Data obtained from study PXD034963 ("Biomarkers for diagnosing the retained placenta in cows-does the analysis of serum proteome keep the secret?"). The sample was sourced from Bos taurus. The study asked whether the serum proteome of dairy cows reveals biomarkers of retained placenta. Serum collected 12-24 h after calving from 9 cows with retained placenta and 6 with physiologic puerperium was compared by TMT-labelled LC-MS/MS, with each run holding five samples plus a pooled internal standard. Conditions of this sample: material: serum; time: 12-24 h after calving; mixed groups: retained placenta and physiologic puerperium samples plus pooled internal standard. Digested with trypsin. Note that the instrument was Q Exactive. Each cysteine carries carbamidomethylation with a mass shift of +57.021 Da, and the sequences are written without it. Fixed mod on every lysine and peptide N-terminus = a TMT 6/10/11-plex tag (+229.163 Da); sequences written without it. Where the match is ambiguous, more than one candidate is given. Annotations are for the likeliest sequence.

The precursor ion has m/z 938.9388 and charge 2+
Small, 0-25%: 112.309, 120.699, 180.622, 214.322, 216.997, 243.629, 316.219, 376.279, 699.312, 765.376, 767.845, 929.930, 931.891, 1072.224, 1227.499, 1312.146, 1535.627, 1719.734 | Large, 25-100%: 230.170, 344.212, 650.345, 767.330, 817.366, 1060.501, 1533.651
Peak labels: {"376.28": "y1 +K", "650.35": "y3 +CN", "765.38": "y4 +D", "1060.50": "y7 +GTH", "1533.65": "y11", "767.33": "y11++", "344.21": "b1 +N", "817.37": "b5", "316.22": "a1", "929.93": "precursor-H2O++", "230.17": "cleaved tag"}
What it could be:
#1 NPCTDGTHDCNK | 0.90
Theoretical neutral mass: 1875.8609 Da; Share of listed intensity explained: 72%; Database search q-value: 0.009; From protein: Thrombospondin-1 (THBS1, Q28178); Residues: 648-659; Species: Bos taurus